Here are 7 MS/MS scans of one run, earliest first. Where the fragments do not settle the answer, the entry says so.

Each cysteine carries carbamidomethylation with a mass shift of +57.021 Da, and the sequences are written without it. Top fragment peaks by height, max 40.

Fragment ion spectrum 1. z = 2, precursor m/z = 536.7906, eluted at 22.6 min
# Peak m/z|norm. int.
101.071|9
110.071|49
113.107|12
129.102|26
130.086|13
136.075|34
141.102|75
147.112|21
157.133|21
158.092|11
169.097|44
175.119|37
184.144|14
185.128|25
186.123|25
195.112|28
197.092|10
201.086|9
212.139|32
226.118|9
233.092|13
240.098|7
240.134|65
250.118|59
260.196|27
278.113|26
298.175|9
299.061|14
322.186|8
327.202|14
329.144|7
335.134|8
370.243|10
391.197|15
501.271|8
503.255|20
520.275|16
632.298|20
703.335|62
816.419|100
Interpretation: none found

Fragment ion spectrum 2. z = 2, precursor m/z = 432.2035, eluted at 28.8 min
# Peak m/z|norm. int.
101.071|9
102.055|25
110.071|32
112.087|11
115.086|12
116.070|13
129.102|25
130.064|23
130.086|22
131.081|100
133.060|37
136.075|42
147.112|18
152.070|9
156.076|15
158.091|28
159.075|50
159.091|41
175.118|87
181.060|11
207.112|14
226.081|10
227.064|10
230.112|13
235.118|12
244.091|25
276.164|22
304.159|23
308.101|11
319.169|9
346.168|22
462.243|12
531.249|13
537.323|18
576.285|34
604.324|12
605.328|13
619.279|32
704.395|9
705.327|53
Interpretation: SAENWTR
Reliability: probable
Not ruled out: none
Formula: C36H54N12O13
Mass error: -1.0 ppm
Fragment assignments: y1 175.118; y2 276.164; y3 462.243; y4 576.285; y5 705.327; b2 159.075; y1-NH3 158.091; a2 131.081; int. EN-H2O 226.081; int. EN 244.091; immonium E 102.055; immonium R-NH3 112.087; immonium W 159.091

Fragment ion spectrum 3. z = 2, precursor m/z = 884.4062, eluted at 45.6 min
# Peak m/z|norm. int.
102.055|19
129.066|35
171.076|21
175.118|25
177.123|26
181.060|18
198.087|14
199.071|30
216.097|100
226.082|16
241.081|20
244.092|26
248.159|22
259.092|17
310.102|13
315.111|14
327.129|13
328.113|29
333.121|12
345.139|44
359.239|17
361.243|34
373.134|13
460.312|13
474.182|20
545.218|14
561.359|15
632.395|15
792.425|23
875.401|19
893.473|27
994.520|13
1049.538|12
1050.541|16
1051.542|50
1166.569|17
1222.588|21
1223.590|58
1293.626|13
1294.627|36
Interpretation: unassigned

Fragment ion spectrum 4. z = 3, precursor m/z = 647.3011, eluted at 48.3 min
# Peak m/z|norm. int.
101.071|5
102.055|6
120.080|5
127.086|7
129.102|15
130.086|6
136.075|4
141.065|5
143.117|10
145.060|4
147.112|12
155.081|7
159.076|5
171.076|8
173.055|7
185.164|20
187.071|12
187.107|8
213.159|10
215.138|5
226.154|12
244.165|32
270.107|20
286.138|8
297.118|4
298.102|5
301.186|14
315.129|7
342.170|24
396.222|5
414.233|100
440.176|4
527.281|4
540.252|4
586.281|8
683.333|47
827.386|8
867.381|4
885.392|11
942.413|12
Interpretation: unknown

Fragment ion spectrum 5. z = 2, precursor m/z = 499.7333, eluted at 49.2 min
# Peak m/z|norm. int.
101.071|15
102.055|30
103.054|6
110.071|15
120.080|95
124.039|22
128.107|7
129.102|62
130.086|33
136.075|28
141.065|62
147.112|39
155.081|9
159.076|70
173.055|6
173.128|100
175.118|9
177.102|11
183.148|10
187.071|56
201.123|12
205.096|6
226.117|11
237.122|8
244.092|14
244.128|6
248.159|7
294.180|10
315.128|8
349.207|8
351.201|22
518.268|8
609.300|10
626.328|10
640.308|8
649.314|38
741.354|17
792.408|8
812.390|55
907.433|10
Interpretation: GEADQFGFK
Reliability: probable
Not ruled out: none
Formula: C45H63N11O15
Mass error: +1.5 ppm
Fragment assignments: y1 147.112; y2 294.180; y3 351.201; y5 626.328; y6 741.354; y7 812.390; b2 187.071; y1-H2O 129.102; y1-NH3 130.086; y5-NH3 609.300; a2 159.076; int. FG-CO 177.102; int. FG 205.096; int. DQ 244.092; int. ADQ 315.128; immonium Q 101.071; immonium E 102.055; immonium F 120.080

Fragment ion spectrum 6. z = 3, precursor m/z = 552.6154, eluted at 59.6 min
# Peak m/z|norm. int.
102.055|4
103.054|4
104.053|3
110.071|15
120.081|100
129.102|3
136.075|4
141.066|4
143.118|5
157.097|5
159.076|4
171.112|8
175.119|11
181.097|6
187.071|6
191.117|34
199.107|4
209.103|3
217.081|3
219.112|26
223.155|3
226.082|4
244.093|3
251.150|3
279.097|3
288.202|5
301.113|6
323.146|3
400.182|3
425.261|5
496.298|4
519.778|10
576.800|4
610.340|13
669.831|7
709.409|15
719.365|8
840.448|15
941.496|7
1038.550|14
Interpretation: unassigned

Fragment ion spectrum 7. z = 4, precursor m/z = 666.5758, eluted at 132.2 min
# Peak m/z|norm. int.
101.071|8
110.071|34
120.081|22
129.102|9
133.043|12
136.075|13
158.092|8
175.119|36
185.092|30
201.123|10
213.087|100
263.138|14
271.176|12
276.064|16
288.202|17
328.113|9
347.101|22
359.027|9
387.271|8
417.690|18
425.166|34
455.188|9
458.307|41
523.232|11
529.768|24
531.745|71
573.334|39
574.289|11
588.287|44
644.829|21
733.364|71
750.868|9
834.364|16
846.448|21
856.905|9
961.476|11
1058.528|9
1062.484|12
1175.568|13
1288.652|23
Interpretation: unidentified

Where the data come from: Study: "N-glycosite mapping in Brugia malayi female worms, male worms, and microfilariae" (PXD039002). Species: Brugia malayi. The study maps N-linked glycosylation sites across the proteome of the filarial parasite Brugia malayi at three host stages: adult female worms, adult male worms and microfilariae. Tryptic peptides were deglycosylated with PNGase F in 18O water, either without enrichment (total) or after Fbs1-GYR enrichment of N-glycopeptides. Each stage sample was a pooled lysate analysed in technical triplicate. Worm lysis in SDS/DTT, FASP trypsin digestion, optional Fbs1-GYR N-glycopeptide enrichment, PNGase F deglycosylation in 18O water; nanoLC C18 (Aurora 25 cm) 180 min gradient, Q Exactive, top-10 stepped-energy HCD, technical triplicates. The sample: material: microfilariae; time: microfilariae; treatment: PNGase F deglycosylation in 18O water; extract: total tryptic peptides (no enrichment). enzyme=trypsin. The measurements used Q Exactive as the mass spectrometer and HCD for fragmentation.